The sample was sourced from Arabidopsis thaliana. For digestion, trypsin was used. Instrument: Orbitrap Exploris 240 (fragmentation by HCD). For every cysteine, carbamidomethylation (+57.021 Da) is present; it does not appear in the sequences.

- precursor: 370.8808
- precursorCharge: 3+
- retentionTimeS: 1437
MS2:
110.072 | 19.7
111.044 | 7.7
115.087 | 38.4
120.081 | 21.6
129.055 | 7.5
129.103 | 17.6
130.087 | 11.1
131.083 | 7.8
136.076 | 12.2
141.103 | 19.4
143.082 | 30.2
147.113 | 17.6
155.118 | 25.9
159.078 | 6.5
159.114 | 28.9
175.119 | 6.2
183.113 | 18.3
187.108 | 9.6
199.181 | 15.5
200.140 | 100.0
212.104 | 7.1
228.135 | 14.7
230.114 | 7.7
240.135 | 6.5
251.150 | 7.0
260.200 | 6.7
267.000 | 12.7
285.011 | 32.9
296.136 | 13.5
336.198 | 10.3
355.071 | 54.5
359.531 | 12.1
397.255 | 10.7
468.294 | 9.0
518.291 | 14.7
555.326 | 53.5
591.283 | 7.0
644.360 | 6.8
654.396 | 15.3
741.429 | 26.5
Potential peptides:
- NIAASVSAHLK [99%]
Molecular formula: C48H83N15O15; Monoisotopic mass: 1109.6193 Da; Backbone bonds with an ion: 8 of 10; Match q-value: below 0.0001; Measured neutral mass: 1109.621 Da; Residues whose order the peaks leave open: N1-I2
Assigned peaks: y1 = 147.11 | y2 = 260.20 | y3 = 397.26 | y4 = 468.29 | y5 = 555.33 | y6 = 654.40 | y7 = 741.43 | b2 = 228.14 | y1-H2O = 129.10 | y1-NH3 = 130.09 | a2 = 200.14 | int(AAS-H2O) = 212.10 | int(AAS) = 230.11 | int(SAH) = 296.14 | Imm-H = 110.07